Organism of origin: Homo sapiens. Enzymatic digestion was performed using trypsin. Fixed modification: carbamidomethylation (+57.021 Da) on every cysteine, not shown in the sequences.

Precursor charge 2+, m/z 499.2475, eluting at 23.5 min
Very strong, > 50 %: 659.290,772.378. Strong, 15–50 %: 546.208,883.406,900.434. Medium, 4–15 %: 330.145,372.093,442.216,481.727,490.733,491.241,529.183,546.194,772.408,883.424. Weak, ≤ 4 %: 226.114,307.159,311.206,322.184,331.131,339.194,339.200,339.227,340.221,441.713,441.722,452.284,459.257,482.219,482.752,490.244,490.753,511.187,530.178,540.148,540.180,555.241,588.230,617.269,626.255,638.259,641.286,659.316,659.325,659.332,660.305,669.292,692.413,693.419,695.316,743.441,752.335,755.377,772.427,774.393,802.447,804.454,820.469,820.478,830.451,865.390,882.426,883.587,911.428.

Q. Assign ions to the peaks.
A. {"y4": 546.21, "y5": 659.29, "y5 2+": 330.15, "y6": 772.38, "y7": 900.43, "b3": 339.20, "b4": 452.28, "b5": 695.32, "b6": 752.34, "y4-NH3": 529.18, "y7-NH3": 883.41, "a3": 311.21, "precursor-H2O 2+": 490.24, "precursor-NH3 2+": 490.73, "int. Y(ph)GA": 372.09}

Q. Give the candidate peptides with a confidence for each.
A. PQIIY(ph)GAR, high, 90%